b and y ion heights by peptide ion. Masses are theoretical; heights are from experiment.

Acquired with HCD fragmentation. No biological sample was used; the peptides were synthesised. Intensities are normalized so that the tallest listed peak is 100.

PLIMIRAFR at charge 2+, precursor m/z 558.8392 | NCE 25
175.119 100 y1
211.144 84 b2
324.228 31 b3
331.708 13 y5 2+
393.224 22 y3
453.771 20 y7 2+
455.269 15 b4
510.313 16 y8 2+
549.326 53 y4
793.450 17 y6
906.534 16 y7
942.559 69 b8

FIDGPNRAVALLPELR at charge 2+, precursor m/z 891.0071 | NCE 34
175.119 35 y1
288.203 20 y2
514.298 7 y4
703.417 100 y13 2+
981.609 7 y9
1041.548 4 b10
1154.632 5 b11
1267.716 5 b12
1493.811 5 b14

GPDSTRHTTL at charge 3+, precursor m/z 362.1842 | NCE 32
132.102 100 y1
155.081 50 b2
233.150 59 y2
270.108 18 b3
376.178 68 b7 2+
408.222 10 y7 2+
426.702 28 b8 2+
465.736 25 y8 2+
514.262 8 y9 2+
614.289 29 b6
627.357 15 y5
728.405 19 y6
751.348 16 b7
815.437 18 y7
930.464 18 y8

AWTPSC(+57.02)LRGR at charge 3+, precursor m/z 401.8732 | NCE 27
175.119 5 y1
232.140 1 y2
258.124 22 b2
331.182 1 y5 2+
359.171 3 b3
374.698 7 y6 2+
423.224 89 y7 2+
456.224 3 b4
473.748 100 y8 2+
501.326 1 y4
566.788 6 y9 2+
748.388 1 y6

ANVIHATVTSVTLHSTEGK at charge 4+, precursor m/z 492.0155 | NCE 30
147.113 44 y1
186.087 92 b2
204.134 65 y2
329.661 44 y6 2+
436.727 66 y8 2+
486.261 52 y9 2+
521.257 84 y5
523.274 100 y15 3+
529.777 55 y10 2+
560.969 41 y16 3+
580.301 82 y11 2+
593.992 29 y17 3+
629.836 16 y12 2+
632.006 27 y18 3+
658.315 96 y6
680.359 37 y13 2+
707.383 29 b7
715.878 37 y14 2+
771.400 59 y7
784.407 44 y15 2+
872.447 86 y8
971.516 10 y9
1058.548 12 y10
1159.595 13 y11

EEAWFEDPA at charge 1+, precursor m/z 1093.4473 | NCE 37
187.108 100 y2
259.092 94 b2
302.135 22 y3
330.130 76 b3
516.209 14 b4
663.277 12 b5

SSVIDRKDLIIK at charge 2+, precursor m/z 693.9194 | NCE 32
147.113 90 y1
175.071 19 b2
260.197 100 y2
274.140 25 b3
373.281 10 y3
387.224 6 b4
443.298 15 y7 2+
451.241 20 b8 2+
486.365 25 y4
502.251 4 b5
507.783 36 b9 2+
557.353 5 y9 2+
564.325 46 b10 2+
601.392 4 y5
620.867 24 b11 2+
650.403 3 y11 2+
658.352 9 b6
786.447 10 b7
885.588 8 y7
901.474 62 b8
1000.615 6 y8
1014.558 45 b9
1113.699 8 y9
1127.642 87 b10
1240.726 31 b11

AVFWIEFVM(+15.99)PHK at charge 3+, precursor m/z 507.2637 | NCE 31
147.113 13 y1
171.113 69 b2
191.116 6 y3 2+
284.172 10 y2
318.181 7 b3
381.224 56 y3
387.702 10 y6 2+
452.223 4 y7 2+
508.765 46 y8 2+
528.260 27 y4
601.805 27 y9 2+
627.328 33 y5
675.339 20 y10 2+
774.397 61 y6
903.439 100 y7
1016.523 88 y8

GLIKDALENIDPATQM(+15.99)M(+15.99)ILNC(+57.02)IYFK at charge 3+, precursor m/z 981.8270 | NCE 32
147.113 58 y1
294.181 88 y2
457.245 100 y3
527.319 20 b5
598.356 26 b6
711.440 47 b7
730.359 19 y5
840.483 25 b8
844.402 74 y6
954.525 25 b9
957.486 83 y7
1067.609 23 b10
1070.570 28 y8
1182.636 83 b11
1217.606 20 y9
1364.641 23 y10

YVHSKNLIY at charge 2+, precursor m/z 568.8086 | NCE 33
182.081 54 y1
263.139 26 b2
295.165 29 y2
365.188 13 b6 2+
400.198 64 b3
421.730 92 b7 2+
437.743 60 y7 2+
478.272 24 b8 2+
487.230 11 b4
522.292 1 y4
615.325 20 b5
650.387 7 y5
729.368 29 b6
737.419 15 y6
842.452 100 b7
874.478 32 y7
955.536 13 b8
973.547 2 y8

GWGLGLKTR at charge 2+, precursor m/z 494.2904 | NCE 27
175.119 5 y1
244.108 41 b2
276.167 7 y2
287.687 4 y5 2+
301.130 38 b3
344.229 14 y6 2+
372.740 68 y7 2+
404.262 12 y3
414.214 6 b4
465.780 17 y8 2+
471.235 2 b5
517.346 10 y4
574.367 80 y5
584.319 3 b6
687.451 15 y6
712.414 1 b7
744.473 100 y7
813.462 2 b8

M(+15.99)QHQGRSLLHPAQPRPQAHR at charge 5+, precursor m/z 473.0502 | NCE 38
175.119 34 y1
276.101 3 b2
304.667 4 y5 2+
312.178 5 y2
377.674 2 b6 2+
382.717 3 y6 2+
383.215 6 y3
386.548 17 y10 3+
421.190 6 b7 2+
431.244 42 y7 2+
477.732 14 b8 2+
495.273 39 y8 2+
511.274 3 y4
530.792 85 y9 2+
533.272 2 b14 3+
534.274 7 b9 2+
579.318 100 y10 2+
607.675 6 y16 3+
608.326 27 y5
647.847 6 y11 2+
650.361 7 y17 3+
954.457 3 b8
1067.542 6 b9

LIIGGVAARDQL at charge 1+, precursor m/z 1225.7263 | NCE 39
227.175 50 b2
260.160 2 y2
340.259 5 b3
375.187 2 y3
397.281 2 b4
454.302 15 b5
531.289 5 y4
553.371 8 b6
602.326 5 y5
624.408 4 b7
673.363 5 y6
772.431 3 y7
829.453 5 y8
851.546 12 b9
886.474 7 y9
966.573 35 b10
999.558 5 y10
1094.632 6 b11
1112.642 100 y11

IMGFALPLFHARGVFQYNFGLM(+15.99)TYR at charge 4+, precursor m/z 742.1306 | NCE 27
175.119 11 y1
245.132 33 b2
302.153 19 b3
452.223 11 y7 2+
586.265 9 y4
699.349 9 y5
756.371 33 y6
778.393 35 y19 3+
816.088 10 y20 3+
839.767 10 y21 3+
843.480 8 b8
893.485 12 b16 2+
903.439 19 y7
907.797 83 y23 3+
919.954 9 y15 2+
951.477 12 y24 3+
988.483 12 y16 2+
1017.482 11 y8
1032.038 10 b18 2+
1062.018 7 y17 2+
1118.560 8 y18 2+
1167.086 100 y19 2+